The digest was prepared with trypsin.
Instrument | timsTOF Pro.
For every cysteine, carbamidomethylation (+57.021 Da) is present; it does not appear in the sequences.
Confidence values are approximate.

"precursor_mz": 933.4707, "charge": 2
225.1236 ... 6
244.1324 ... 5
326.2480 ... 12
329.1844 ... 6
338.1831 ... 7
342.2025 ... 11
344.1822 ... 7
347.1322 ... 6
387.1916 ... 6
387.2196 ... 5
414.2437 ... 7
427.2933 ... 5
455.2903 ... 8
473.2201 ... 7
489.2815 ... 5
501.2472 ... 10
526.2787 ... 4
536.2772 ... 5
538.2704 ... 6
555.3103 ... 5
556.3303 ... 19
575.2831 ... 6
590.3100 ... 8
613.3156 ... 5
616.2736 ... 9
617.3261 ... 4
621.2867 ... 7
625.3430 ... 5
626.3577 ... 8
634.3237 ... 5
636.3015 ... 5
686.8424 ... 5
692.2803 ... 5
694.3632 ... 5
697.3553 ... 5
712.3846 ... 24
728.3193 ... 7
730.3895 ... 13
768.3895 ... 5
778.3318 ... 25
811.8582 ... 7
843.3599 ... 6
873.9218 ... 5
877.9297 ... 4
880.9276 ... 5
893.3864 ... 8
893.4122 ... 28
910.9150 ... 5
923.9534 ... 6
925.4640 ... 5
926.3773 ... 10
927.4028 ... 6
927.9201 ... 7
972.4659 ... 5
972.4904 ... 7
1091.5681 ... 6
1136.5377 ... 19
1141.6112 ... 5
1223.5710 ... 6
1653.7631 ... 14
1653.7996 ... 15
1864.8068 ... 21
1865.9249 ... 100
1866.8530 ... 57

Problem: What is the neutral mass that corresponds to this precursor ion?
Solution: Applying (m/z − 1.00728) × 2 yields 1864.927 Da.

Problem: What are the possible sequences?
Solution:
1. IVLETSSPLFYDYYR, firm

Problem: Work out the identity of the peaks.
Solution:
326.2480,b3+
338.1831,y2+
342.2025,int(VLE)
344.1822,int(LET)
427.2933,a4+
455.2903,b4+
501.2472,y3+
556.3303,b5+
616.2736,y4+
636.3015,int(PLFYD)
712.3846,b7-H2O+
730.3895,b7+
1136.5377,y8+
1223.5710,y9+
1653.7631,y13+
1865.9249,precursor+

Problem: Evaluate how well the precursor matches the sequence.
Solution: Since the calculated m/z is 933.4696, the error works out to +1.1 ppm.

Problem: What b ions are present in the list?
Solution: b3, b4, b5 and b7.

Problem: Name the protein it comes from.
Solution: Sulfate adenylyltransferase subunit 1 (cysN, B2URN7), residues 384 to 398.

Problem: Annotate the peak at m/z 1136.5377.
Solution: The peak at m/z 1136.5377 is the ion y8+, which here means the last 8 residues (PLFYDYYR), charge 1+.